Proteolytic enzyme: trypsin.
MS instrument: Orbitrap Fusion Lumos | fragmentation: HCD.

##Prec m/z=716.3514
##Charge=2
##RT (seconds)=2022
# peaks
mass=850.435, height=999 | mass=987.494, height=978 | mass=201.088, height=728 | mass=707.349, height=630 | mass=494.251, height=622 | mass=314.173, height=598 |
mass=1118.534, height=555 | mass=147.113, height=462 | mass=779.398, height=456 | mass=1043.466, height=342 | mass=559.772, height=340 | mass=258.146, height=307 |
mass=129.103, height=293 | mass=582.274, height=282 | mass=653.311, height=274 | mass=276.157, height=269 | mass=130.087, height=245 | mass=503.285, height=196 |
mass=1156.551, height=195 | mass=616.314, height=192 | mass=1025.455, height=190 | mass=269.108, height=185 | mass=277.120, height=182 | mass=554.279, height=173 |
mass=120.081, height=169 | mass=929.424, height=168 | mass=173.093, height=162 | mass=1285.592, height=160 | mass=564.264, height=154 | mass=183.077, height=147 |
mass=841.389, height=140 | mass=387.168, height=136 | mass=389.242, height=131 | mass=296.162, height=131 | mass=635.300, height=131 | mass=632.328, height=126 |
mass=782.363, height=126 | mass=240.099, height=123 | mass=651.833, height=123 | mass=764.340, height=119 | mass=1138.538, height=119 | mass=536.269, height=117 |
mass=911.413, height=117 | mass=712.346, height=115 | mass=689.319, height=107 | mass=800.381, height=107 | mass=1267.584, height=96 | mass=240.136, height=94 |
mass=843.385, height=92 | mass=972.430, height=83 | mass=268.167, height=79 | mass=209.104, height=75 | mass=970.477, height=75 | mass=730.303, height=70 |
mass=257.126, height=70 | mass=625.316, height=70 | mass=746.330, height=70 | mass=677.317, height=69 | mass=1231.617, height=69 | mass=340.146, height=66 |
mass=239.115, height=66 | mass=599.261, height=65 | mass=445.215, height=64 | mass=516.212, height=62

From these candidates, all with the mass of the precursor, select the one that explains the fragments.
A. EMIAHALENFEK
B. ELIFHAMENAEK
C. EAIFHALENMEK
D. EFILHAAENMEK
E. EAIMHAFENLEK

Choose E, EAIMHAFENLEK.

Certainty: very strong
Fragment assignments: 120.081 [immonium F] | 129.103 [y1-H2O] | 130.087 [y1-NH3] | 147.113 [y1] | 173.093 [a2] | 183.077 [b2-H2O] | 201.088 [b2] | 209.104 [internal HA] | 258.146 [y2-H2O] | 269.108 [internal MH] | 276.157 [y2] | 277.120 [internal FE] | 296.162 [b3-H2O] | 314.173 [b3] | 340.146 [internal MHA] | 389.242 [y3] | 445.215 [b4] | 494.251 [y8++] | 503.285 [y4] | 554.279 [a5] | 559.772 [y9++] | 564.264 [b5-H2O] | 582.274 [b5] | 616.314 [y10++] | 625.316 [a6] | 632.328 [y5] | 635.300 [b6-H2O] | 651.833 [y11++] | 653.311 [b6] | 707.349 [precursor-H2O++] | 779.398 [y6] | 782.363 [b7-H2O] | 800.381 [b7] | 850.435 [y7] | 911.413 [b8-H2O] | 929.424 [b8] | 987.494 [y8] | 1025.455 [b9-H2O] | 1043.466 [b9] | 1118.534 [y9] | 1138.538 [b10-H2O] | 1156.551 [b10] | 1231.617 [y10] | 1267.584 [b11-H2O] | 1285.592 [b11]